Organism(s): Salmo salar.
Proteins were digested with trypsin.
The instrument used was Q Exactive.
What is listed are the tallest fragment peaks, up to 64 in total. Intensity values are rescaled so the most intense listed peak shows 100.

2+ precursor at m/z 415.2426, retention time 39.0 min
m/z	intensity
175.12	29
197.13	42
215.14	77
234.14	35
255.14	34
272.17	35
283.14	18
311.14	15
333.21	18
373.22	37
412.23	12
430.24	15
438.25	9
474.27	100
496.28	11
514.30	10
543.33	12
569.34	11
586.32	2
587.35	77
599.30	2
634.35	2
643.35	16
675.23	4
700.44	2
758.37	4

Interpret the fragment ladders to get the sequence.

Precursor (2+) at m/z 415.2426: neutral mass 828.471 Da.

y series read C-terminus first; origin at water plus a proton (19.018):
y1 175.12: +156.10 = R
y2 272.17: +97.05 = P
y3 373.22: +101.05 = T
y4 474.27: +101.05 = T
y5 587.35: +113.08 = L/I
y6 700.44: +113.09 = L/I
Spacing between the final y ion and MH+: 129.04 = E

For the matched peptide, ELLTTPR, the calculated mass is 828.471 Da. The ladders do not distinguish L from I.

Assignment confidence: firm, 99%
Ions assigned:
- 175.12: y1
- 215.14: a2
- 255.14: y2-NH3
- 272.17: y2
- 373.22: y3
- 474.27: y4
- 569.34: y5-H2O
- 587.35: y5
- 700.44: y6